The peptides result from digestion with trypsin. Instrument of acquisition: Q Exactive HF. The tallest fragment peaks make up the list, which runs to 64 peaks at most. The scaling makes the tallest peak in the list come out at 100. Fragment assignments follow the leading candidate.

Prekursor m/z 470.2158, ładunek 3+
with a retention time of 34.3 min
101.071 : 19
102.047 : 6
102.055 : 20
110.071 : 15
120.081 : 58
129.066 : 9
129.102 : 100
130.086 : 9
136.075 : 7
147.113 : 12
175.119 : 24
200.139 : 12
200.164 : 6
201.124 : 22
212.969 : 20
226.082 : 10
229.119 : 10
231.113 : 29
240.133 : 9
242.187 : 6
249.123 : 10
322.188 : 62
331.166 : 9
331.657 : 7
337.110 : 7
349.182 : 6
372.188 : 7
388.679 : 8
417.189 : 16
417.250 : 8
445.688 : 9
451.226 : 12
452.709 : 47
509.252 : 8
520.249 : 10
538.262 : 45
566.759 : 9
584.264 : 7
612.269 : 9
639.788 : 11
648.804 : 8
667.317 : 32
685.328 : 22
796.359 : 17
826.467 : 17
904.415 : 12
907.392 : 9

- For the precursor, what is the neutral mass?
  In daltons, 1407.626, from (m/z − 1.00728) × 3.

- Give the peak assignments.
  102.055 a1, 120.081 Imm-F, 129.102 y1-H2O, 130.086 y1-NH3, 147.113 y1, 249.123 a2, 331.166 y5++, 388.679 y6++, 417.189 y7++, 417.250 y3, 452.709 y8++, 509.252 y9++, 566.759 y10++, 904.415 y8

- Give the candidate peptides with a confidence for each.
  EFDIAGDEDNRK 99%

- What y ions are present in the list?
  y1, y3, y5, y6, y7, y8, y9 and y10.

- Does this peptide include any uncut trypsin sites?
  Missed cleavages: 1; C-terminal to R11.

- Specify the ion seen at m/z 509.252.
  The ion y9++ accounts for m/z 509.252: the last 9 residues (IAGDEDNRK), charge 2+.

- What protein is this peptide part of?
  SH3 domain binding glutamate rich protein (SH3BGR, A0AAA9TVI1), residues 109 to 120.